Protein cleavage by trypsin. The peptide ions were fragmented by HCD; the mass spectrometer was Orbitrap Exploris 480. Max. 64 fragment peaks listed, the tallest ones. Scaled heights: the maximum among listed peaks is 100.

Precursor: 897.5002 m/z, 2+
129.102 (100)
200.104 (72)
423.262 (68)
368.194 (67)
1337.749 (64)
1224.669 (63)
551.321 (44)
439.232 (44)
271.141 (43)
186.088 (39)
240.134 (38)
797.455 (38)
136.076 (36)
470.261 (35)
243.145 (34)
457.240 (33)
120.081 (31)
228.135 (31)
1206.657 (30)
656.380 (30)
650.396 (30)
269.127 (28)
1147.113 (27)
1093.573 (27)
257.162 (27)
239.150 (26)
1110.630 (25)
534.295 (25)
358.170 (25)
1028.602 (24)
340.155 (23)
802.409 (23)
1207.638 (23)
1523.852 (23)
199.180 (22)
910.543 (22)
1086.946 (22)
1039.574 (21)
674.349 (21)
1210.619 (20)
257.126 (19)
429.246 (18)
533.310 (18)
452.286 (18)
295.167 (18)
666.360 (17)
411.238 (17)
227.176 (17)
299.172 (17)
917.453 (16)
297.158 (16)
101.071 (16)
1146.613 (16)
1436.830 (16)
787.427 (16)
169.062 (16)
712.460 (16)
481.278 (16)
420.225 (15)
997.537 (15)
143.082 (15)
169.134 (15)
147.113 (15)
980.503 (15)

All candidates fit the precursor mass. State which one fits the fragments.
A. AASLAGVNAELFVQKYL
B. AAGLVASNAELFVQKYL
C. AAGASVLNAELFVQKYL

It is C, AAGASVLNAELFVQKYL. b and y ions that find a matching peak: 11 for A, 12 for B and 18 for C.

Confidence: very strong, 99%
Fragment annotation:
- y2, 295.167
- y3, 423.262
- y4, 551.321
- y5, 650.396
- y6, 797.455
- y7, 910.543
- y8, 1039.574
- y9, 1110.630
- y10, 1224.669
- y11, 1337.749
- y12, 1436.830
- y13, 1523.852
- b2, 143.082
- b3, 200.104
- b4, 271.141
- b5, 358.170
- b6, 457.240
- b11, 997.537
- y4-H2O, 533.310
- y4-NH3, 534.295
- y10-H2O, 1206.657
- y10-NH3, 1207.638
- b6-H2O, 439.232
- b8-H2O, 666.360
- b11-NH3, 980.503
- a4, 243.145
- a6, 429.246
- NA internal, 186.088
- LN internal, 228.135
- QK internal, 257.162
- LNA internal, 299.172
- QKY internal, 420.225
- imm. Q, 101.071
- imm. F, 120.081
- imm. Y, 136.076